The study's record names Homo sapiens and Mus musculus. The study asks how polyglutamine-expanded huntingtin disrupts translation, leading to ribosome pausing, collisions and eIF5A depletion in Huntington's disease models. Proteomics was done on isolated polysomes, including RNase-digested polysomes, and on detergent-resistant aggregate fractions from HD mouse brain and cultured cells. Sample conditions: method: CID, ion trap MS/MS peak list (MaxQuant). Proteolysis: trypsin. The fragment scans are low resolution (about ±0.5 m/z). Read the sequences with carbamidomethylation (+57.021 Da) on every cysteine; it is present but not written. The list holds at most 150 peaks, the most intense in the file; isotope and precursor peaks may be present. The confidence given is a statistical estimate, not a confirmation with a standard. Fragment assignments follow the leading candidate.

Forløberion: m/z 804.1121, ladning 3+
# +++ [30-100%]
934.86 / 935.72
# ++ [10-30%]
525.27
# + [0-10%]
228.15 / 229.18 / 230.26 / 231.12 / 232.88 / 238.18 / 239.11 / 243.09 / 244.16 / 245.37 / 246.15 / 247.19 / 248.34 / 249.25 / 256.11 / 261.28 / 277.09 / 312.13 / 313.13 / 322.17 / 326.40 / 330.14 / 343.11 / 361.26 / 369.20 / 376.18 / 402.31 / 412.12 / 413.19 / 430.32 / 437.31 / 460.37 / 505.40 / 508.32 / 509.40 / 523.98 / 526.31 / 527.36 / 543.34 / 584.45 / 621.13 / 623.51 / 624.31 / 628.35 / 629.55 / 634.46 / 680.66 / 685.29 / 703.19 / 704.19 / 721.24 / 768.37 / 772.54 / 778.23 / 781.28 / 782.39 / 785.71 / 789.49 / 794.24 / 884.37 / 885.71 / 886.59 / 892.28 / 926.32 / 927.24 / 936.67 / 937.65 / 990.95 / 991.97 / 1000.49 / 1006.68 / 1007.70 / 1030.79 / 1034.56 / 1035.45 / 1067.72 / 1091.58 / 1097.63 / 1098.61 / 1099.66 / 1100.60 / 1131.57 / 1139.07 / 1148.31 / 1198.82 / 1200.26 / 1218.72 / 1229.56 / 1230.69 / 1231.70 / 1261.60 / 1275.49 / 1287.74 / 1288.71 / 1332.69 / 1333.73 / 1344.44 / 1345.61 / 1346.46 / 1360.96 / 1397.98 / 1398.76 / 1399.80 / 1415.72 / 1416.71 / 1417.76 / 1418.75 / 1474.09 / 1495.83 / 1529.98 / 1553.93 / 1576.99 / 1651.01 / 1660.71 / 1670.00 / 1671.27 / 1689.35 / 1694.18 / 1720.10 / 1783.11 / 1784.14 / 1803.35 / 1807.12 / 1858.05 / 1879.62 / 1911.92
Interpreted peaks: 934.86: y(17)++; 525.27: b(5)-H2O; 703.19: y(13)++; 781.28: y(14)++; 526.31: b(5)-H2O isotope; 543.34: b(5); 892.28: b(16)++; 628.35: y(6); 1006.68: b(9); 937.65: y(9); 990.95: y(18)++; 1007.70: b(9) isotope; 629.55: y(6) isotope
Sequence: [Carbamyl]-GLESLPPLRPQQNPVLPVAGER, probability 85%
Modified residues: carbamylation on the N-terminus
Explained intensity: 48%
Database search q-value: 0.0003
Measured neutral mass: 2409.314 Da
Order not fixed by the main ion series: G1-S4, P6-L8, P10-N13, P14-L16, P17-R22